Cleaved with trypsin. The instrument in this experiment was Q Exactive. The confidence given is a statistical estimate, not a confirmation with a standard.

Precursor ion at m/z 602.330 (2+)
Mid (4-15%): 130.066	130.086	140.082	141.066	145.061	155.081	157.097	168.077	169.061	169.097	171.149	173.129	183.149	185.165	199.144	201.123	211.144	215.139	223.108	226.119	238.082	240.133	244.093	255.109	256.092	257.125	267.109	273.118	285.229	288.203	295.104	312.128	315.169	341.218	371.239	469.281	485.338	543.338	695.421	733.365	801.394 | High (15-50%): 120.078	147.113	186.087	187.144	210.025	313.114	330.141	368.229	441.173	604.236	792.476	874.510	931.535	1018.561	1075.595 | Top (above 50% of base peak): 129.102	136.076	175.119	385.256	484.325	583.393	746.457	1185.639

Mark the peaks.
- y1 +R, 175.119
- y2 +L, 288.203
- y3 +P, 385.256
- y4 +V, 484.325
- y5 +V, 583.393
- y6 +Y, 746.457
- y7 +Q, 874.510
- y8 +G, 931.535
- y9 +S, 1018.561
- y10 +G, 1075.595
- b2 +QG, 186.087
- b3 +S, 273.118
- b4 +G, 330.141
- y3-NH3, 368.229
- b2-H2O, 168.077
- b2-NH3, 169.061
- b3-H2O, 255.109
- b3-NH3, 256.092
- b4-H2O, 312.128
- b4-NH3, 313.114
- b5-NH3, 441.173
- b6-NH3, 604.236
- b8-H2O, 801.394
- int GS, 145.061
- int VV-CO, 171.149
- int PL-CO, 183.149
- int VV, 199.144
- int PL, 211.144
- imm Y, 136.076

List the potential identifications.
QGSGQYVVPLR
Estimated probability: 0.99